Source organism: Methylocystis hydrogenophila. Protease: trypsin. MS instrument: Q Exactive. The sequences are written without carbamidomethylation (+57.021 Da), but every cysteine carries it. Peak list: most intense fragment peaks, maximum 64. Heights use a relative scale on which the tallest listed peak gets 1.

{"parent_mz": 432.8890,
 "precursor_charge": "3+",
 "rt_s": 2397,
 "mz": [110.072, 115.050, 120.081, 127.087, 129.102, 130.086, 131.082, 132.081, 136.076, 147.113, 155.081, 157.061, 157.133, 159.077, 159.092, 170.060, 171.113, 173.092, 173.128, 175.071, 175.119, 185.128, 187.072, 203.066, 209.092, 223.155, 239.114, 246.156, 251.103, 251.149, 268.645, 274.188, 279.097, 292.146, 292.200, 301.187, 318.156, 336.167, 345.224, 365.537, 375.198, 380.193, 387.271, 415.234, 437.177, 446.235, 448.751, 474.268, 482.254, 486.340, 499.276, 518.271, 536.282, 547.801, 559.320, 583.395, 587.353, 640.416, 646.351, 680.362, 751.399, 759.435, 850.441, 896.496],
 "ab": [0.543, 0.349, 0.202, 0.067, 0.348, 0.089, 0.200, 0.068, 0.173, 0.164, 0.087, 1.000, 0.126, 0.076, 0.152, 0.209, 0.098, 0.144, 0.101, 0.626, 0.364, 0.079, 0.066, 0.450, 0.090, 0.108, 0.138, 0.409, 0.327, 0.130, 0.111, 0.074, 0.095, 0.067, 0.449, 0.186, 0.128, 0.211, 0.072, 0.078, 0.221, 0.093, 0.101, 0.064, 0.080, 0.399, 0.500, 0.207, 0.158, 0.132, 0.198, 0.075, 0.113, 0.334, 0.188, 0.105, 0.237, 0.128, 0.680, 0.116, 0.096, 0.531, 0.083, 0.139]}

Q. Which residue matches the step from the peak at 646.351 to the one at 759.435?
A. The residue matching the gap of 113.084 is leucine or isoleucine (L/I), residue mass 113.084.

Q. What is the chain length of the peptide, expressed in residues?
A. It contains 12 residues.

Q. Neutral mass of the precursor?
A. That works out to 1295.645 Da: (m/z − 1.00728) × 3.

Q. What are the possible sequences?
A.
1. SDPTHLSLAEAR (99%)

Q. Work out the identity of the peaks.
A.
ion	m/z
y1+	175.119
y2+	246.156
y3+	375.198
y4+	446.235
y5+	559.320
y6+	646.351
y7+	759.435
y8+	896.496
y8++	448.751
y9++	499.276
y10++	547.801
y10+++	365.537
b2+	203.066
a2+	175.071
LA-CO internal	157.133
LA internal	185.128
HL-CO internal	223.155
TH internal	239.114
HL internal	251.149
PTH-H2O internal	318.156
PTH internal	336.167
PTHLS internal	536.282
imm H	110.072